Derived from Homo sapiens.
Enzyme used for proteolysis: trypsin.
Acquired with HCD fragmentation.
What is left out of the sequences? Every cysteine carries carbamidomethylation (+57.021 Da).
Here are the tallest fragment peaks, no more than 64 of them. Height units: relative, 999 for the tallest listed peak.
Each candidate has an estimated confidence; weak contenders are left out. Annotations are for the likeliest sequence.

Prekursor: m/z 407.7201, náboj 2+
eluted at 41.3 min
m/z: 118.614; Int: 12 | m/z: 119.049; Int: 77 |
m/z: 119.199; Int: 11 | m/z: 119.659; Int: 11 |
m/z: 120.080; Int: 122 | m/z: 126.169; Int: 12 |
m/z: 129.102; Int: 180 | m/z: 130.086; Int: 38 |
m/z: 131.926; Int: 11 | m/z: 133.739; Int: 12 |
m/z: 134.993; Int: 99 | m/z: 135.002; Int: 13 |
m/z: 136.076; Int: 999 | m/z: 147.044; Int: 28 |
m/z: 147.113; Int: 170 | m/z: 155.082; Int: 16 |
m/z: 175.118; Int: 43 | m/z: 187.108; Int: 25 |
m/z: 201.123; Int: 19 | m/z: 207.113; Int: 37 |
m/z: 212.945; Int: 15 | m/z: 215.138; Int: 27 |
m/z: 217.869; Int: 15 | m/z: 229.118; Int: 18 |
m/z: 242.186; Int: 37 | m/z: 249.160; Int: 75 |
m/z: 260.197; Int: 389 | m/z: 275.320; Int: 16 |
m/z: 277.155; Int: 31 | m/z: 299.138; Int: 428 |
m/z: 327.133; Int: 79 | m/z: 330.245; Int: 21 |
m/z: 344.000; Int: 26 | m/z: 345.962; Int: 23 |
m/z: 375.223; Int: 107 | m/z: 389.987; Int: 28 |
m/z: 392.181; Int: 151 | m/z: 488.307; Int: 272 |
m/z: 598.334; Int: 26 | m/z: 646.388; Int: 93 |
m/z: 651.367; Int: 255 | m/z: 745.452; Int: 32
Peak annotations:
- 147.113: y1
- 260.197: y2
- 375.223: y3
- 488.307: y4
- 651.367: y5
- 327.133: b2
- 129.102: y1-H2O
- 130.086: y1-NH3
- 242.186: y2-H2O
- 299.138: a2
- 201.123: int(LD-CO)
- 229.118: int(LD)
- 249.160: int(YL-CO)
- 277.155: int(YL)
- 392.181: int(YLD)
- 136.076: imm(Y)
Leading candidate: YYLDLK, probability 0.90; alternatively YYIDLK, probability 0.05
PTMs: none | Elemental formula: C40H59N7O11 | Cleavages seen: 5 of 5 | Measured neutral mass: 813.426 Da